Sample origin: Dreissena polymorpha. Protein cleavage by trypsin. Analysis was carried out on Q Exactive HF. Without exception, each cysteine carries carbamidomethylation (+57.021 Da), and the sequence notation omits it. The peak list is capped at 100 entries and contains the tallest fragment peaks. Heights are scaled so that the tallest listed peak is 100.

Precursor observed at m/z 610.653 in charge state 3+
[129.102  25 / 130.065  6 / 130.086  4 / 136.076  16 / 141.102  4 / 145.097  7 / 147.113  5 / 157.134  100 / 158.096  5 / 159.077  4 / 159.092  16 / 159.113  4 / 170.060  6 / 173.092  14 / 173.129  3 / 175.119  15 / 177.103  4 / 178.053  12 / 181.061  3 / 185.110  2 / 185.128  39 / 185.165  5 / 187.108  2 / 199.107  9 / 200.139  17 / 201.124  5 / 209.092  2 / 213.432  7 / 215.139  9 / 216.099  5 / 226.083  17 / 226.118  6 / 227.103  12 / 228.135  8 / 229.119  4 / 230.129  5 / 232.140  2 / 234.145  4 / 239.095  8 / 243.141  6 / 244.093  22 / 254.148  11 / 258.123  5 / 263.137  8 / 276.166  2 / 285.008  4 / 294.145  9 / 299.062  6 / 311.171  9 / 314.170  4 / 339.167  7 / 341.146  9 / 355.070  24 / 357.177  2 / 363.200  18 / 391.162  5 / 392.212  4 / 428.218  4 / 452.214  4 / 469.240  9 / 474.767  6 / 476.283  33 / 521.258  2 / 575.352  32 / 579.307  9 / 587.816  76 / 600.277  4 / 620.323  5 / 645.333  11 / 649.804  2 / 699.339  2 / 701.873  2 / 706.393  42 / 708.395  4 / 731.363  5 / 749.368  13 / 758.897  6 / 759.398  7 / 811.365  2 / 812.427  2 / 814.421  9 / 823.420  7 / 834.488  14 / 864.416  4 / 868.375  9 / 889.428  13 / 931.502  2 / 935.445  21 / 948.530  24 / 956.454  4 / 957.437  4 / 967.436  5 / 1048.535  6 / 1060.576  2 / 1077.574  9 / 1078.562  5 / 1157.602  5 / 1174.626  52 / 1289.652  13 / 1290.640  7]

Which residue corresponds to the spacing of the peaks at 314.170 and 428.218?
Observed 114.048, residue mass 114.043, matched to asparagine (N).

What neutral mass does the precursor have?
Multiplying (m/z − 1.00728) by 3 gives a neutral mass of 1828.937 Da.

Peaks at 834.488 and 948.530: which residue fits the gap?
Delta = 114.042; match: asparagine (N) (residue mass 114.043).

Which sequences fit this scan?
ALENIDPENKMVLSTR (near certain)

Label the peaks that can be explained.
  175.119 y1
  276.166 y2
  363.200 y3
  476.283 y4
  575.352 y5
  706.393 y6
  834.488 y7
  948.530 y8
  474.767 y8²⁺
  1077.574 y9
  1174.626 y10
  587.816 y10²⁺
  1289.652 y11
  645.333 y11²⁺
  701.873 y12²⁺
  758.897 y13²⁺
  823.420 y14²⁺
  185.128 b2
  314.170 b3
  428.218 b4
  230.129 y4-NH3²⁺
  931.502 y8-NH3
  1157.602 y10-NH3
  579.307 y10-NH3²⁺
  864.416 b8-H2O
  157.134 a2
  173.129 LS-CO internal
  199.107 PE-CO internal
  200.139 NI-CO internal
  201.124 LS internal
  209.092 PE-H2O internal
  216.099 EN-CO internal
  226.083 EN-H2O internal
  227.103 PE internal
  228.135 NI internal
  229.119 ID internal
  244.093 EN internal
  339.167 LEN-H2O internal
  341.146 PEN internal
  357.177 LEN internal
  469.240 PENK internal
  600.277 PENKM internal
  759.398 y13²⁺ 13C